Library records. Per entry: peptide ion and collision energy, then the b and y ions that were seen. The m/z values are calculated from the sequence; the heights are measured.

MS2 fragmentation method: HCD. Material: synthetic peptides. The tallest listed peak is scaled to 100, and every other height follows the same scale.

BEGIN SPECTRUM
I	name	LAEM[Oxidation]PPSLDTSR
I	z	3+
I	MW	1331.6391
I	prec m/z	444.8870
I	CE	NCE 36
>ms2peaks
175.119;100 <y1>
185.128;20 <b2>
262.151;16 <y2>
314.171;18 <b3>
363.199;13 <y3>
436.727;2 <y8 2+>
461.206;28 <b4>
478.226;12 <y4>
510.245;4 <y9 2+>
558.259;6 <b5>
591.310;7 <y5>
678.342;10 <y6>
775.394;6 <y7>
855.428;6 <b8>
872.447;6 <y8>
END SPECTRUM

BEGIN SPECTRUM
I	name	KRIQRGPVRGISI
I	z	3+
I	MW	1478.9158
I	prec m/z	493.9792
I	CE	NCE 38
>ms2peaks
132.102;86 <y1>
219.134;100 <y2>
341.727;71 <b5 2+>
370.238;14 <b6 2+>
468.299;29 <b8 2+>
526.346;29 <b4>
541.825;57 <y10 2+>
545.341;29 <y5>
598.367;100 <y11 2+>
644.409;29 <y6>
741.462;29 <y7>
798.483;71 <y8>
END SPECTRUM

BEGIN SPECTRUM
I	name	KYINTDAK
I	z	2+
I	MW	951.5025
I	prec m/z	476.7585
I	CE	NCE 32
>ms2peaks
147.113;34 <y1>
218.150;100 <y2>
292.166;13 <b2>
333.177;7 <y3>
405.250;10 <b3>
434.225;18 <y4>
548.267;48 <y5>
661.352;72 <y6>
735.367;34 <b6>
806.404;13 <b7>
824.415;94 <y7>
END SPECTRUM

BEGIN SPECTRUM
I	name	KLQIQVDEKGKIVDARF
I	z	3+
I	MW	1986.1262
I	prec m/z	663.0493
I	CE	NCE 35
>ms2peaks
166.086;15 <y1>
242.186;8 <b2>
370.245;10 <b3>
393.224;100 <y3>
483.329;10 <b4>
508.251;12 <y4>
517.311;8 <y9 2+>
581.833;7 <y10 2+>
607.320;28 <y5>
634.372;8 <b11 2+>
688.880;5 <y12 2+>
720.404;42 <y6>
752.910;7 <y13 2+>
809.452;10 <y14 2+>
825.483;10 <b7>
848.499;12 <y7>
873.481;10 <y15 2+>
905.520;50 <y8>
930.023;7 <y16 2+>
954.525;7 <b8>
1033.615;7 <y9>
1162.658;7 <y10>
1277.685;7 <y11>
1376.753;7 <y12>
END SPECTRUM

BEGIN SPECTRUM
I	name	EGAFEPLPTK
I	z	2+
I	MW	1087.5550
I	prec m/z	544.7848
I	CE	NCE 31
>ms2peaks
147.113;18 <y1>
187.071;11 <b2>
248.160;12 <y2>
258.108;8 <b3>
345.213;100 <y3>
405.177;2 <b4>
458.297;5 <y4>
534.219;1 <b5>
555.350;83 <y5>
684.393;14 <y6>
744.356;2 <b7>
831.461;19 <y7>
902.498;5 <y8>
959.520;5 <y9>
END SPECTRUM

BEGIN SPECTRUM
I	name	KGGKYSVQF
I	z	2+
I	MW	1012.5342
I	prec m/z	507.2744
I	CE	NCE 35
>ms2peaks
166.086;100 <y1>
186.124;13 <b2>
243.145;17 <b3>
294.145;43 <y2>
311.171;5 <b6 2+>
360.706;36 <b7 2+>
371.240;36 <b4>
393.213;24 <y3>
424.735;25 <b8 2+>
534.303;12 <b5>
621.336;22 <b6>
643.309;2 <y5>
720.404;70 <b7>
828.425;6 <y7>
848.462;24 <b8>
885.446;30 <y8>
END SPECTRUM

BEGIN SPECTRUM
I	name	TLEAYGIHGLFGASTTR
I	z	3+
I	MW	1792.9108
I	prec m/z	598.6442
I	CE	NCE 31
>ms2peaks
175.119;3 <y1>
215.139;43 <b2>
276.167;1 <y2>
344.182;8 <b3>
377.214;4 <y3>
415.219;2 <b4>
464.246;7 <y4>
523.773;52 <y10 2+>
535.283;4 <y5>
580.315;4 <y11 2+>
592.305;19 <y6>
608.825;17 <y12 2+>
690.357;33 <y13 2+>
725.875;41 <y14 2+>
739.373;24 <y7>
790.397;100 <y15 2+>
846.939;7 <y16 2+>
852.457;10 <y8>
909.479;50 <y9>
1046.538;33 <y10>
1159.622;2 <y11>
1216.643;4 <y12>
END SPECTRUM

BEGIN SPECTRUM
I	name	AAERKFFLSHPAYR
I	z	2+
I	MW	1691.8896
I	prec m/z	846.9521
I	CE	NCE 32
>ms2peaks
175.119;100 <y1>
428.225;67 <b4>
506.272;100 <y4>
643.331;33 <y5>
711.394;67 <y11 2+>
730.363;33 <y6>
990.516;33 <y8>
1137.584;67 <y9>
1187.632;67 <b10>
1265.679;33 <y10>
END SPECTRUM

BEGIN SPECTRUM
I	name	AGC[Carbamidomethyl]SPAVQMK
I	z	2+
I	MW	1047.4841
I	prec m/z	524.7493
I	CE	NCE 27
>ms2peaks
129.066;8 <b2>
147.113;10 <y1>
278.153;6 <y2>
289.096;29 <b3>
337.189;7 <y6 2+>
376.129;8 <b4>
380.705;2 <y7 2+>
406.212;20 <y3>
460.720;23 <y8 2+>
489.231;2 <y9 2+>
505.280;5 <y4>
544.218;2 <b6>
576.317;8 <y5>
643.287;3 <b7>
673.370;100 <y6>
760.402;59 <y7>
771.345;2 <b8>
920.433;7 <y8>
977.454;3 <y9>
END SPECTRUM

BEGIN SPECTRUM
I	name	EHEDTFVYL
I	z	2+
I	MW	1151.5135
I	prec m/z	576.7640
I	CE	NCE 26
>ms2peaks
132.102;14 <y1>
267.109;2 <b2>
295.165;61 <y2>
380.151;1 <b6 2+>
396.151;2 <b3>
429.685;3 <b7 2+>
511.178;1 <b4>
612.226;7 <b5>
759.294;38 <b6>
858.363;100 <b7>
1021.426;18 <b8>
END SPECTRUM

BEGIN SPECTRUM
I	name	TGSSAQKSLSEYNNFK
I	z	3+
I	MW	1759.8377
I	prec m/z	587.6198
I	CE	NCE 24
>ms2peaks
159.076;50 <b2>
246.108;9 <b3>
343.169;5 <y5 2+>
374.185;8 <b8 2+>
430.727;6 <b9 2+>
451.206;23 <y7 2+>
522.267;6 <y4>
615.312;6 <y10 2+>
679.341;21 <y11 2+>
685.330;42 <y5>
714.859;41 <y12 2+>
747.363;23 <b8>
758.376;76 <y13 2+>
801.892;100 <y14 2+>
814.373;26 <y6>
830.402;45 <y15 2+>
860.447;8 <b9>
901.405;82 <y7>
947.479;15 <b10>
1076.522;9 <b11>
END SPECTRUM

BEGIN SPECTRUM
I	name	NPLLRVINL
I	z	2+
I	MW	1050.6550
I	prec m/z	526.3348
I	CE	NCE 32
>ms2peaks
132.102;23 <y1>
212.103;11 <b2>
246.145;30 <y2>
297.690;4 <b5 2+>
325.187;21 <b3>
347.224;6 <b6 2+>
359.229;2 <y3>
403.766;13 <b7 2+>
438.271;2 <b4>
460.787;5 <b8 2+>
469.313;22 <y8 2+>
594.372;11 <b5>
614.398;36 <y5>
693.441;18 <b6>
727.482;100 <y6>
806.525;33 <b7>
840.567;54 <y7>
920.568;13 <b8>
937.619;10 <y8>
END SPECTRUM